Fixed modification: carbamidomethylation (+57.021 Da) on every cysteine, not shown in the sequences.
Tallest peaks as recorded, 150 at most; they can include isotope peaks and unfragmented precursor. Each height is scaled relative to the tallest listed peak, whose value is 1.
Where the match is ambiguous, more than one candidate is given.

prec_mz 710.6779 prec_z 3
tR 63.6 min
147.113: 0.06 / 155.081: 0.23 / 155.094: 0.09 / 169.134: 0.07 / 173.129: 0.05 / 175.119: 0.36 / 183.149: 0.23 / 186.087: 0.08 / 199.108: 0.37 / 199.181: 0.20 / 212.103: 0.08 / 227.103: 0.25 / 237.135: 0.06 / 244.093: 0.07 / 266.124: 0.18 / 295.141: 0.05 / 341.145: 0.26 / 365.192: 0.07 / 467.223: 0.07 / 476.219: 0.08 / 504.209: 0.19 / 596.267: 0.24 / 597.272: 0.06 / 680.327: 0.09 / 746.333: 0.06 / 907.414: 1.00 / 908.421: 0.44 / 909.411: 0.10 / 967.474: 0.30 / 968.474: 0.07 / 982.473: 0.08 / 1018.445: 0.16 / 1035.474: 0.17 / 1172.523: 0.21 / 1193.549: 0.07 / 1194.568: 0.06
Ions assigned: 175.119 y(1)+ +R, 467.223 y(3)+ +YE, 596.267 y(4)+ +E, 907.414 y(7)+ +PVD, 1035.474 y(8)+ +Q, 1172.523 y(9)+ +H, 1018.445 y(8)-NH3+, 183.149 a(2)+, 155.081 int PG, 212.103 int PGG, 237.135 int VH, 244.093 int GGE, 266.124 int HQ, 341.145 int PGGE, 365.192 int VHQ, 504.209 int PGGEY, 597.272 y(4)+ isotope, 908.421 y(7)+ isotope
Peptide: LPGGEYIEVHQPVDEYER
Posterior probability: 90%
Runners-up: nothing close
Mods: none
Theoretical neutral mass: 2129.0065 Da
Precursor mass error: +2.5 ppm
Share of listed intensity explained: 66%
Cleavages seen: 6 of 17
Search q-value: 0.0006
Precursor neutral mass: 2129.012 Da
Residues the ladder does not order: L1-V9, P12-D14, Y16-E17

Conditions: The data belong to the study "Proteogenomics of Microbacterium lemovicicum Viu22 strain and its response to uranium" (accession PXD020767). Species: Microbacterium sp. LEw-1055. Shotgun proteomics of the bacterium Microbacterium lemovicicum Viu22 exposed to 10 µM uranyl nitrate versus an untreated control, sampled at 30 min, 4 h and 24 h. Proteins were identified against a database derived from the strain's complete genome. The sample: strain: Viu22. Protein cleavage by trypsin. Mass spectrometer: Q Exactive HF.